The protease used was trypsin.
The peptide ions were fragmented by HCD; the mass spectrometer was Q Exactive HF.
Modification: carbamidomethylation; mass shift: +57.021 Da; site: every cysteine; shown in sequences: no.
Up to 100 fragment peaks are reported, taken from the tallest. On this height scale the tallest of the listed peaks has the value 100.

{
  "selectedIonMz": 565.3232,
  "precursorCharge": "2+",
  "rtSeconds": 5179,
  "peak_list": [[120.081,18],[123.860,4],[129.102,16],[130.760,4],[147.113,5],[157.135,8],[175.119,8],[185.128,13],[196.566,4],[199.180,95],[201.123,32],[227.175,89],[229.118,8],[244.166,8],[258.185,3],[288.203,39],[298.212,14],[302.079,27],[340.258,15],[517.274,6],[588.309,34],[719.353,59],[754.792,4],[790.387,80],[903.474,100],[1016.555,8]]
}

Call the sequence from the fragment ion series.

With m/z 565.3232 and charge 2+, the precursor has a neutral mass of 1128.632 Da.

y ions in order from the C-terminus, measured from water plus a proton (19.018):
y1 175.119: +156.101 = R
y2 288.203: +113.084 = L/I
y4 517.274: +229.071 = tentatively D + N, order unknown
y5 588.309: +71.035 = A
y6 719.353: +131.044 = M
y7 790.387: +71.034 = A
y8 903.474: +113.087 = L/I
y9 1016.555: +113.081 = L/I
What is left from the last y ion to MH+: 113.08 = L/I

b-ion series, N-terminus onward, starting at 1.007 (a proton):
b2 227.175: +226.168 = maybe L/I + L/I
b3 340.258: +113.083 = L/I

Putting the steps together: LLLAMA[229.071 Da]LR. This is not a full sequence. Any L could be I.

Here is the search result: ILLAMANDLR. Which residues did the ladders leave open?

229.071: ND, 229.070 by calculation
The whole peptide comes to 1128.633 Da, against 1128.632 measured.

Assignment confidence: 99%
Fragment assignments:
internal LA-CO: 157.135
y1: 175.119
internal LA: 185.128
a2: 199.180
internal DL-CO: 201.123
b2: 227.175
internal DL: 229.118
y2: 288.203
internal LLA: 298.212
b3: 340.258
y4: 517.274
y5: 588.309
y6: 719.353
y7: 790.387
y8: 903.474
y9: 1016.555